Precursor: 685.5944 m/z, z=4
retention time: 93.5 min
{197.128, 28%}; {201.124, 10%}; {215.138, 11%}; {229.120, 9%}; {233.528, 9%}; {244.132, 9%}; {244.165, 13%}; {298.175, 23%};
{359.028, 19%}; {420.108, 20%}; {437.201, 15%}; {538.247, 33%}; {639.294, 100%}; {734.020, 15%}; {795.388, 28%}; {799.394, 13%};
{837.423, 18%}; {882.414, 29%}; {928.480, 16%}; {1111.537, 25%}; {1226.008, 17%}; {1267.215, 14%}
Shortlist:
1. LTTPTYGDLNHLVSLTMSGVTTC(mmts)LR (90%)
Theoretical neutral mass: 2738.3441 Da; Precursor mass error: +1.6 ppm; Intensity explained: 60%; Backbone bonds with an ion: 6 of 24; Precursor neutral mass: 2738.348 Da; Residues whose order the peaks leave open: L1-T2, T3-M17, G19-V20, C23-R25
Explained peaks:
* 639.294 = y5+
* 538.247 = y4+
* 882.414 = y8+
* 197.128 = b2-H2O+
* 795.388 = y7+
* 298.175 = b3-H2O+
* 437.201 = y3+
* 215.138 = b2+
* 201.124 = int(SL)
* 229.120 = int(DL)

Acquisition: The origin of the sample is Diaphorina citri. The study compares protein profiles of blue and non-blue (gray and yellow) color morphs of the Asian citrus psyllid, which differ in flight capacity and in how efficiently they transmit the Huanglongbing-associated bacterium. It also asks how infection with that bacterium changes the abundance of immunity-related proteins in each morph. The protease used was trypsin. The peptides were measured on Q Exactive.